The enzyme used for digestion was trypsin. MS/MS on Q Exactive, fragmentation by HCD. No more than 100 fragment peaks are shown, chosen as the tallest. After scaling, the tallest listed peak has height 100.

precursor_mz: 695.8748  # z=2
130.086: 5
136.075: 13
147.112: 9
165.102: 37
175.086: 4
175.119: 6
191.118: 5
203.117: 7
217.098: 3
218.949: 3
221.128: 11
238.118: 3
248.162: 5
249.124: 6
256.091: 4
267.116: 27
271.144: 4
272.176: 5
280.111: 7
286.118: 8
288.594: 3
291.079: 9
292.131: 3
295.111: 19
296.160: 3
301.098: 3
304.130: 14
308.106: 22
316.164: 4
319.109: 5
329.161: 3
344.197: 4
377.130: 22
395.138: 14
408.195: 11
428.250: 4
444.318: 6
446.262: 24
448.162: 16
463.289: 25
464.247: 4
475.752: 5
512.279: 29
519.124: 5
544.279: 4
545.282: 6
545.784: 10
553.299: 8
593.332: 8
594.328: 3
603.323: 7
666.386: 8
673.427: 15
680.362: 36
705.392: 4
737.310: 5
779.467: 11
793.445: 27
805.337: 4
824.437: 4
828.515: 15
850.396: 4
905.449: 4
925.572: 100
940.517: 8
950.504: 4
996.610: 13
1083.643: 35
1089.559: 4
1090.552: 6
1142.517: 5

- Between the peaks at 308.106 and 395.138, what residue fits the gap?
  That is a gap of 87.032, so it matches serine (S) (residue mass 87.032).

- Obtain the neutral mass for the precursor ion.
  Take the m/z, subtract 1.00728, multiply what remains by 2, and you get 1389.735 Da.

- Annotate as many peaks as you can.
  147.112: y1
444.318: y4
828.515: y8
925.572: y9
463.289: y9++
996.610: y10
1083.643: y11
308.106: b2
395.138: b3
130.086: y1-NH3
377.130: b3-H2O
448.162: b4-H2O
280.111: a2
296.160: PPT internal
301.098: C[+57.0215]SA-H2O internal
319.109: C[+57.0215]SA internal
553.299: PPTSVA internal

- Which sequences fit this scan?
  FC[+57.0215]SAPPTSVALLK
How sure: 99%

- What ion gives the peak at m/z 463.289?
  The peak at m/z 463.289 is y9++: the last 9 residues (PPTSVALLK), charge 2+.